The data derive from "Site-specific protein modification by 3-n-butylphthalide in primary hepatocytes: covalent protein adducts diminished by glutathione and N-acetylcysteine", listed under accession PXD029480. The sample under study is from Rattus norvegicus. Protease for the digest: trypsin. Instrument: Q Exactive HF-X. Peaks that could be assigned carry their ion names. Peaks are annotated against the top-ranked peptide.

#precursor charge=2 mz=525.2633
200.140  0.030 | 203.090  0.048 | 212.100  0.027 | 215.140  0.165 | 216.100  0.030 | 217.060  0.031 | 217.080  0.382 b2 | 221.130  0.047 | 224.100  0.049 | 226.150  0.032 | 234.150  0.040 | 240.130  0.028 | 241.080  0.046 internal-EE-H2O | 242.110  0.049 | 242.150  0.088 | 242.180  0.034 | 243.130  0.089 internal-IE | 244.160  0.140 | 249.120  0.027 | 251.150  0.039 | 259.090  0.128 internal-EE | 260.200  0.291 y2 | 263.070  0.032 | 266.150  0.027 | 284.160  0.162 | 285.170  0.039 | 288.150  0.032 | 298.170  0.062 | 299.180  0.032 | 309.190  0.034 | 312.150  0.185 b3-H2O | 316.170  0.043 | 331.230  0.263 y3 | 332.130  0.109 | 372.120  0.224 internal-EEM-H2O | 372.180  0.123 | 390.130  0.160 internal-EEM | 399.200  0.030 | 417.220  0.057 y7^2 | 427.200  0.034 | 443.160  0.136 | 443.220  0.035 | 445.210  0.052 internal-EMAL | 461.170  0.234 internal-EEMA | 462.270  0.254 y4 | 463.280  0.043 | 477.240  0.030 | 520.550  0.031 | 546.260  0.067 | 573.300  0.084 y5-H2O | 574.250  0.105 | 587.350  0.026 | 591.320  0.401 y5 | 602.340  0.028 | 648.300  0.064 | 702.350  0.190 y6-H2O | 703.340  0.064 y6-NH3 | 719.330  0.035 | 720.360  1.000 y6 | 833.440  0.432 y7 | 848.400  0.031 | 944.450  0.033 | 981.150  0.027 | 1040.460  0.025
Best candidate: DTIEEMALK
Chance of being right: 99%
Other candidates: none
Calculated mass: 1048.5111 Da
Mass error: +0.9 ppm
Intensity explained: 66%
Bonds covered: 6 of 8
Observed mass: 1048.512 Da
Residues whose order the peaks leave open: D1-T2, L8-K9